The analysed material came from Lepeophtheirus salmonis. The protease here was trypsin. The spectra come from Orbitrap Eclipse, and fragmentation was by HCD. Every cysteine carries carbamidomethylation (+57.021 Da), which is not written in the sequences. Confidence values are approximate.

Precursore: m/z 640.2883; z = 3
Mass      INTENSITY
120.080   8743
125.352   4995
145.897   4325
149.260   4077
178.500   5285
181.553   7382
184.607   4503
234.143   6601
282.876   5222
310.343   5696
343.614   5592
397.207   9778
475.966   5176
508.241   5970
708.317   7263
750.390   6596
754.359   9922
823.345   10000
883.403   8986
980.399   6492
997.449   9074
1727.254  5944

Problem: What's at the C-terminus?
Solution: Lysine (K)

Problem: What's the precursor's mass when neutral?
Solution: It is 1917.843 Da, since (m/z − 1.00728) × 3 gives that value.

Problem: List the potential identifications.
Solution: FEHFFDVNEDLEYSK
P(correct): 0.99
Also possible: -

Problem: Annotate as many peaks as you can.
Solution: immonium F at 120.080; y2+ at 234.143; y3+ at 397.207; y4-H2O+ at 508.241; b5+ at 708.317; y6+ at 754.359; b6+ at 823.345; y7+ at 883.403; y8+ at 997.449

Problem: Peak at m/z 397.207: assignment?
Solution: m/z: 397.207 | Ion: y3+ | Description: the last 3 residues (YSK), charge 1+

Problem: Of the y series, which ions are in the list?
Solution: y2, y3, y6, y7 and y8.